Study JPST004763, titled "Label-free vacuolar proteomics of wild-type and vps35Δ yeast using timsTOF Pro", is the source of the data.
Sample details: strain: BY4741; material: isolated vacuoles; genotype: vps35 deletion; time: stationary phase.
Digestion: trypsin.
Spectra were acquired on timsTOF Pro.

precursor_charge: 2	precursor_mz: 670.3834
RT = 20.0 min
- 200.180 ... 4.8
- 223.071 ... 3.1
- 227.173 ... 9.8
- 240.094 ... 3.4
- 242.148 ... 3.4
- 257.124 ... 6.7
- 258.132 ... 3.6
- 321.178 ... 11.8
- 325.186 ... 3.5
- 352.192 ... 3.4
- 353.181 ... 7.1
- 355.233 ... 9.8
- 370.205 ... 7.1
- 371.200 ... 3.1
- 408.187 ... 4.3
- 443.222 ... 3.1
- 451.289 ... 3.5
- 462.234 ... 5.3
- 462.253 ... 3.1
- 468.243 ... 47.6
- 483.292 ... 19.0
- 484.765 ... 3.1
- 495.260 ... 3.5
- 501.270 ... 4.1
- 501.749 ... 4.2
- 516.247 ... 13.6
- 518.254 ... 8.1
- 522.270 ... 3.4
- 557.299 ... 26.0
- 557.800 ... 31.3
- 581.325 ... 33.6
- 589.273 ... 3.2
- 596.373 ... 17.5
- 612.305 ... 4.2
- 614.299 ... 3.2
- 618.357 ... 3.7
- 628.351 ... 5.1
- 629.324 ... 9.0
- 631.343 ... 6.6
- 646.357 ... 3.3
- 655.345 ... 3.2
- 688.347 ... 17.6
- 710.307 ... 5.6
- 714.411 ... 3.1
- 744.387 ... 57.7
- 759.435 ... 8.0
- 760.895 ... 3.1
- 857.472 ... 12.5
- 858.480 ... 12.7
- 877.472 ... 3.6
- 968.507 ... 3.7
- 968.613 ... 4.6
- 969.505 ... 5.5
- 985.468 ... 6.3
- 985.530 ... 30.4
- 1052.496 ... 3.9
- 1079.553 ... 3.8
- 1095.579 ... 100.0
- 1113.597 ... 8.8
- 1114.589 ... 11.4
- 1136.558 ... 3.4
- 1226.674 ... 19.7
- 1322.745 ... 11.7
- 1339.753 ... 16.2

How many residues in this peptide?
It has 11 residues.

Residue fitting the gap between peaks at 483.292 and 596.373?
Delta = 113.081; match: leucine or isoleucine (L/I) (residue mass 113.084).

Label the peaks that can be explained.
321.18 y3 +SSK | 468.24 y4 +F | 581.33 y5 +I | 744.39 y6 +Y | 857.47 y7 +I | 985.53 y8 +Q | 1113.60 y9 +Q | 557.30 y9²⁺ | 1226.67 y10 +I | 227.17 b2 +LI | 355.23 b3 +Q | 483.29 b4 +Q | 596.37 b5 +I | 759.44 b6 +Y | 968.51 y8-NH3 | 1095.58 y9-H2O | 1339.75 precursor | 242.15 internal IQ | 257.12 internal QQ | 370.21 internal IQQ | 557.80 y9²⁺+i | 858.48 y7+i

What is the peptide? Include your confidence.
LIQQIYIFSSK
Estimated confidence: high
Alternative assignments: none in contention

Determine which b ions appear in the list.
b2, b3, b4, b5 and b6.

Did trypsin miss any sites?
No.